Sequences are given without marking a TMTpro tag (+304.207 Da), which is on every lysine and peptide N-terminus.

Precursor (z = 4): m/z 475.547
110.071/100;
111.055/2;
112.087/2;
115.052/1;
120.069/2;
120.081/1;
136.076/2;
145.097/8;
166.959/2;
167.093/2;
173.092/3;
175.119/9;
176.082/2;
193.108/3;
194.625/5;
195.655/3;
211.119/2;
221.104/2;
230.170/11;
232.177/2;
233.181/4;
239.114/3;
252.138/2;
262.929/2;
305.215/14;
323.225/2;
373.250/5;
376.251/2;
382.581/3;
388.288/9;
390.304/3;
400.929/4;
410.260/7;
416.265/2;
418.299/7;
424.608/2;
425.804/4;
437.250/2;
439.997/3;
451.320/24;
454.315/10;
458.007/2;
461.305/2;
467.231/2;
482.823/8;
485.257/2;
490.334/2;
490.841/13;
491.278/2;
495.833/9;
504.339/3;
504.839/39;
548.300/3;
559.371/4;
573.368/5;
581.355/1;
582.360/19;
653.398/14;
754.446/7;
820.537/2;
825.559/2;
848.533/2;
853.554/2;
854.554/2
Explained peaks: 110.07 [imm. H], 145.10 [TA-CO internal], 173.09 [TA internal], 211.12 [TH-CO internal], 221.10 [TH-H2O internal], 239.11 [TH internal], 305.22 [intact tag], 382.58 [b5 3+], 390.30 [a1], 416.27 [b6 3+], 418.30 [b1], 425.80 [b2 2+], 437.25 [y5-H2O 2+], 451.32 [y1], 454.32 [b3 2+], 490.33 [KG internal], 495.83 [b4-H2O 2+], 504.84 [b4 2+], 573.37 [b5 2+], 582.36 [y2], 653.40 [y3], 754.45 [y4]
Assignment: IKGTHTAMK
Match probability: 0.99
PTMs: only the fixed ones
Formula: C66[13C]21H150N16[15N]6O21S
Backbone bonds with an ion: 8 of 8
Protein's organism: Homo sapiens
Observed mass: 1898.159 Da
Stretches of unproven order: none

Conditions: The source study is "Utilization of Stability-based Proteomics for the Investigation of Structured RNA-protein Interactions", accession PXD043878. Material from Homo sapiens was analysed. Conditions of this sample: strain: LNCaP; material: nuclear lysate. Cleaved with trypsin. The mass spectrometer used was Orbitrap Exploris 480, with HCD as the fragmentation method.